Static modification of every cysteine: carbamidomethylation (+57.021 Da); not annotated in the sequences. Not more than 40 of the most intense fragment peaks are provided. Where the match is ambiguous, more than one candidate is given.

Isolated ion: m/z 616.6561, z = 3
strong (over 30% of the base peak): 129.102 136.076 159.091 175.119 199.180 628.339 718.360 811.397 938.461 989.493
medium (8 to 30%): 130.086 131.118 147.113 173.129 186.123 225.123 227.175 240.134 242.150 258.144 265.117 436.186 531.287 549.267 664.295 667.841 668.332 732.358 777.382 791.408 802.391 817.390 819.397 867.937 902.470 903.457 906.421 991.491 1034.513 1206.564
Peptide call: IIWTKGDKELDLCEK
Match probability: 0.99
Other possibilities: none in contention
Modifications: only the fixed ones; Chemical formula: C82H134N20O26S; Precursor mass error: -1.8 ppm; Cleavages seen: 12 of 14
Fragment matches: 129.102 is y1-H2O; 130.086 is y1-NH3; 147.113 is y1; 159.091 is W immonium; 186.123 is int KG; 199.180 is a2; 227.175 is b2; 258.144 is y2-H2O; 436.186 is y3; 549.267 is y4; 664.295 is y5; 667.841 is y11++; 718.360 is y12++; 777.382 is y6; 802.391 is y13-H2O++; 811.397 is y13++; 867.937 is y14++; 906.421 is y7; 1034.513 is y8; 1206.564 is y10

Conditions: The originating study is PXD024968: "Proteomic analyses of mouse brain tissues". The sample under study is from Mus musculus. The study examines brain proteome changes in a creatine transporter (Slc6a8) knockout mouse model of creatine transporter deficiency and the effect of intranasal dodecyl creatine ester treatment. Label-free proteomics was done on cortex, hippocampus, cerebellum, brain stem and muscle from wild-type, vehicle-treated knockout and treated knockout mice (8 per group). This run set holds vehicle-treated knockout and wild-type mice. The sample was digested using trypsin. The instrument was Q Exactive HF, and the fragmentation method was HCD.